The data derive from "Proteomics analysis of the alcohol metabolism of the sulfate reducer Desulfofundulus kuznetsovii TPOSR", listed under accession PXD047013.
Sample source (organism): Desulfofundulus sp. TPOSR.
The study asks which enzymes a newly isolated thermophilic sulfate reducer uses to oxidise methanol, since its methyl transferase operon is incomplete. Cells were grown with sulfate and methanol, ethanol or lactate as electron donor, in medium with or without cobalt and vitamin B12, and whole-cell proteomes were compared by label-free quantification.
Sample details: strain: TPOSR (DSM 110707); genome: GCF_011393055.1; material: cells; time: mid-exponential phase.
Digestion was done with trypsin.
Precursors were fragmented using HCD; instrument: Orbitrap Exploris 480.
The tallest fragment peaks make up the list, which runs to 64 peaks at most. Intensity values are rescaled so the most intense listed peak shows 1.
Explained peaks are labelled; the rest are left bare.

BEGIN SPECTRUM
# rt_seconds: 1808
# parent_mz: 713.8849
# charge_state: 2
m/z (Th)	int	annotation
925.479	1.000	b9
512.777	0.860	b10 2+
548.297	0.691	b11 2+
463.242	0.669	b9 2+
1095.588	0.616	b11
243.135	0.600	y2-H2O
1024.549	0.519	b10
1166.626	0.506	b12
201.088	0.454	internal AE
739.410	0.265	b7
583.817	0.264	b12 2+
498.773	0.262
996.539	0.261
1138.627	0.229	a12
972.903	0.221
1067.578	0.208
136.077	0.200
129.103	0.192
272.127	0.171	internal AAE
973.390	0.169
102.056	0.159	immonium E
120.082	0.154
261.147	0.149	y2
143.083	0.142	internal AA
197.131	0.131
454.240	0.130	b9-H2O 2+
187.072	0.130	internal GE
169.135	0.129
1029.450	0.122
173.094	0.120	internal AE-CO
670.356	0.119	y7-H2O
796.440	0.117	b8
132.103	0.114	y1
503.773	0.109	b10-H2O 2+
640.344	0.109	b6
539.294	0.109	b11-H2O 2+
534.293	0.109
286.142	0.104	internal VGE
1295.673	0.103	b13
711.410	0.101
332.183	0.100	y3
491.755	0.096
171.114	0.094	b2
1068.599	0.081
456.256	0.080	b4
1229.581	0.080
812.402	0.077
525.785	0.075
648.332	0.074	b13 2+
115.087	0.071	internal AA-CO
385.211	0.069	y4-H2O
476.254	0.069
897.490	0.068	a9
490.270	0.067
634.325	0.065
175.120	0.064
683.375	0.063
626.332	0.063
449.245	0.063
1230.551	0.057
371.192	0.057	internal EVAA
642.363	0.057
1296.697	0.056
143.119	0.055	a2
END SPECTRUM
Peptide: LGREPSVGEVAAEL (99%)
Mods: none
Elemental formula: C61H103N17O22
Calculated mass: 1425.7464 Da
Intensity explained: 74%
Bonds covered: 10 of 13
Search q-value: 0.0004
Source protein: RNA polymerase sigma factor (SAMN02745219_01978, A0A1M6HDQ1)
Location: 133-146
Neutral mass: 1425.755 Da
Residues the ladder does not order: L1-G2, R3-E4, P5-S6